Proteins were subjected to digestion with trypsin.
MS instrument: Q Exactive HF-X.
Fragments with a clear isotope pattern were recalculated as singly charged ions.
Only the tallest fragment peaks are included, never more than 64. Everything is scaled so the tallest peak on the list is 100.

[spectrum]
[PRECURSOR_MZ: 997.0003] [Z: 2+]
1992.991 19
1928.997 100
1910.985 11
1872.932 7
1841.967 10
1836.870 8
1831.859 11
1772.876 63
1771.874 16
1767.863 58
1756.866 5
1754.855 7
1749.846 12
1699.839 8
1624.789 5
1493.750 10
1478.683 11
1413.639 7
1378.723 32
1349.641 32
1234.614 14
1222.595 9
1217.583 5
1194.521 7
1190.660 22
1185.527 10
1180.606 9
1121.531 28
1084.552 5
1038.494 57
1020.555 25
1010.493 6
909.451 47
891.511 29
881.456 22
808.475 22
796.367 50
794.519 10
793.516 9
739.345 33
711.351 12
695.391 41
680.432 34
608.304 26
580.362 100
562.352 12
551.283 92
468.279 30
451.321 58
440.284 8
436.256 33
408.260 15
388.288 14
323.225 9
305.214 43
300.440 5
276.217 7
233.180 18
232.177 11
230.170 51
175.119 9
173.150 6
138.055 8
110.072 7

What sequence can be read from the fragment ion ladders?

The neutral mass calculated from the precursor m/z 997.0003 and charge 2+ is 1991.986 Da.

Reading from the C-terminal end, the y series starts at water plus a proton (19.018):
y1 451.321: +432.303 = K(+304.21)
y2 580.362: +129.041 = E
y3 695.391: +115.029 = D
y4 808.475: +113.084 = L/I
y6 1084.552: +276.077 = maybe E + M(+15.99); order not shown
MH+ - last y ion: 908.44 = a gap that this step does not resolve

b series | from N-terminus | start H+ (1.007):
b1 436.256: +435.249 = M with the terminal +304.21
b2 551.283: +115.027 = D
b3 608.304: +57.021 = G
b4 739.345: +131.041 = M
b5 796.367: +57.022 = G
b6 909.451: +113.084 = L/I
b7 1038.494: +129.043 = E
b8 1185.527: +147.033 = M(+15.99)
b10 1413.639: +228.112 = maybe D + L/I, or E + V, or M + P; order not shown
Gap between the last b ion and the whole peptide (MH+, less water): 561.34 = maybe E + K(+304.21); order not shown

(+304.21)-MDGMGIEM(+15.99)IDEK(+304.21) matches; calculated mass 1991.986 Da. These steps cannot tell L from I.

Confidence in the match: high, 99%
Fragment matches: cleaved tag at 305.214; a1 at 408.260; b1 at 436.256; y1 at 451.321; b2 at 551.283; y2-H2O at 562.352; y2 at 580.362; b3 at 608.304; y3 at 695.391; a4 at 711.351; b4 at 739.345; b5 at 796.367; y4 at 808.475; a6 at 881.456; y5-CH4SO at 891.511; b6 at 909.451; a7 at 1010.493; y6-CH4SO at 1020.555; b7 at 1038.494; y6 at 1084.552; b8-CH4SO at 1121.531; y7-NH3 at 1180.606; b8 at 1185.527; y8-CH4SO at 1190.660; b9-CH4SO at 1234.614; b10-CH4SO at 1349.641; y10-CH4SO at 1378.723; b10 at 1413.639; b11-CH4SO at 1478.683; y11-CH4SO at 1493.750; p at 1992.991